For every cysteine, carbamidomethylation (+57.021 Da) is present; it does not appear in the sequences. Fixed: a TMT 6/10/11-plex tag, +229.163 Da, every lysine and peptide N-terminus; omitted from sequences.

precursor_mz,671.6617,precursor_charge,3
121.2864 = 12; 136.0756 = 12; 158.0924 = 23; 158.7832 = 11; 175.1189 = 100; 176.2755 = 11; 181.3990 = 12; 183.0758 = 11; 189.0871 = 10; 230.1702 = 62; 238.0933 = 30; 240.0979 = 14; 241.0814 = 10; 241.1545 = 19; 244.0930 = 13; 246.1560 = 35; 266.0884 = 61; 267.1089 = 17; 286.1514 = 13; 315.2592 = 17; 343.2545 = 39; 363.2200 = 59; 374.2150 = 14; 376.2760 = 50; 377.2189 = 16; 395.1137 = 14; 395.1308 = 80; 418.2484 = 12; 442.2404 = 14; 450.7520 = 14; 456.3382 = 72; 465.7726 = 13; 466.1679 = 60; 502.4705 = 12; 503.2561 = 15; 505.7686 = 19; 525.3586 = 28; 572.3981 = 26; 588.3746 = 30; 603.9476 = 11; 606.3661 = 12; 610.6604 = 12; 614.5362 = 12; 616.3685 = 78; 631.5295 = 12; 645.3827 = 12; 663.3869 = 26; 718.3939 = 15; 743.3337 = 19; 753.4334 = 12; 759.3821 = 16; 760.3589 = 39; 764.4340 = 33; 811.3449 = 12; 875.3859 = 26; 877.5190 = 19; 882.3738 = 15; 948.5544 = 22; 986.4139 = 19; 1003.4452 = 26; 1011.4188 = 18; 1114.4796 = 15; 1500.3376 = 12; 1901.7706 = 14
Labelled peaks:
m/z 158.0924: y1-NH3
m/z 175.1189: y1
m/z 230.1702: cleaved tag
m/z 286.1514: y2-NH3
m/z 315.2592: a1
m/z 343.2545: b1
m/z 374.2150: y3
m/z 377.2189: b4++
m/z 456.3382: b2
m/z 503.2561: y4
m/z 505.7686: b6++
m/z 588.3746: a3
m/z 616.3685: b3
m/z 743.3337: y6-NH3
m/z 753.4334: b4
m/z 760.3589: y6
m/z 875.3859: y7
m/z 986.4139: y8-NH3
m/z 1003.4452: y8
m/z 1114.4796: y9-NH3
Likeliest peptide: ILCHEQQDQEEAQR (almost certain, 99%)
Mods: only the fixed ones
Formula: C79[13C]4H134N25[15N]O30S
Protein match: Serine/threonine-protein kinase 16 (Stk16, O88697)
Residues: 51-64
Precursor neutral mass: 2011.963 Da
Order not shown by the fragments: E5-Q6, Q9-E10, A12-Q13

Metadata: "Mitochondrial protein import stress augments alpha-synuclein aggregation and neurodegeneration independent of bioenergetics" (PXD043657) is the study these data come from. Sampled organism(s): Mus musculus. Recorded for this sample: material: spinal cord, Triton X-100 insoluble fraction; extract: 0.5% Triton X-100 insoluble fraction. Enzymatic digestion was performed using trypsin. Acquisition instrument: Orbitrap Fusion Lumos.